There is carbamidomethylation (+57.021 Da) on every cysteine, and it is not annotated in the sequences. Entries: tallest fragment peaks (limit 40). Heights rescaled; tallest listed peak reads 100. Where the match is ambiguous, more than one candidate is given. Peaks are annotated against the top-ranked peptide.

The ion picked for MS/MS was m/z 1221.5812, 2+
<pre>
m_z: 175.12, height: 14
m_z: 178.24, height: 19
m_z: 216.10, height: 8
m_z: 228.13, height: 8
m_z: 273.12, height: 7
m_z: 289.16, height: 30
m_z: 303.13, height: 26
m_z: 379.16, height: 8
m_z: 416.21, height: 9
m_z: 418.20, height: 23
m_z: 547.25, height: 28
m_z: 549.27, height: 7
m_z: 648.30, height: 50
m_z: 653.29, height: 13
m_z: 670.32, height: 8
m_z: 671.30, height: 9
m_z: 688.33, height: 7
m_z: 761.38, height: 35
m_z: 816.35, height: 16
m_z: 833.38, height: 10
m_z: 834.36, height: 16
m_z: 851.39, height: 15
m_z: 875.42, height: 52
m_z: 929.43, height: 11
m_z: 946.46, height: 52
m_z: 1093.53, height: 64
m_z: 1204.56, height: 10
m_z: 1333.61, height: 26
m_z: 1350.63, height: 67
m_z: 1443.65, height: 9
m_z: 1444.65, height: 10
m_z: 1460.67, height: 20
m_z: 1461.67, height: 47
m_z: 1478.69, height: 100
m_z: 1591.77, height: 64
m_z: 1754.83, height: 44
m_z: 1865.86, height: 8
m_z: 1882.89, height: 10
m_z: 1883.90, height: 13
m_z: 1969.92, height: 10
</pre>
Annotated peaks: 175.12 y_1 +R; 289.16 y_2 +N; 418.20 y_3 +E; 547.25 y_4 +E; 648.30 y_5 +T; 761.38 y_6 +L; 875.42 y_7 +N; 946.46 y_8 +A; 1093.53 y_9 +F; 1350.63 y_11 +QE; 1478.69 y_12 +Q; 1591.77 y_13 +I; 1754.83 y_14 +Y; 1882.89 y_15 +Q; 1969.92 y_16 +S; 303.13 b_3 +TSN; 416.21 b_4 +L; 688.33 b_7 +GSQ; 851.39 b_8 +Y; 929.43 y_8-NH3; 1204.56 y_10-H2O; 1333.61 y_11-NH3; 1460.67 y_12-H2O; 1461.67 y_12-NH3; 1865.86 y_15-NH3; 670.32 b_7-H2O; 671.30 b_7-NH3; 833.38 b_8-H2O; 834.36 b_8-NH3; 216.10 internal-SQ; 228.13 internal-NL; 273.12 internal-GSQ; 379.16 internal-SQY; 1883.90 y_15 M+1
Proposed sequence: TSNLGSQYIQQEFANLTEENR
Confidence: 0.99
Calculated mass: 2441.1459 Da; Explained intensity: 92%; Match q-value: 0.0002; Protein: Chaperone protein ClpB (clpB, A0A2G9IGD8); Position in protein: 715-735; Measured neutral mass: 2441.148 Da

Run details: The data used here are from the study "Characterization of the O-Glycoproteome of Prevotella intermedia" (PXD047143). The sample was obtained from Prevotella intermedia ATCC 25611 = DSM 20706. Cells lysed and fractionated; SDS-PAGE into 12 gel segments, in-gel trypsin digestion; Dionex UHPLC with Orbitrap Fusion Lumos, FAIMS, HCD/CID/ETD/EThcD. Proteins were proteolysed with trypsin. Run on Orbitrap Fusion Lumos, fragmented with HCD.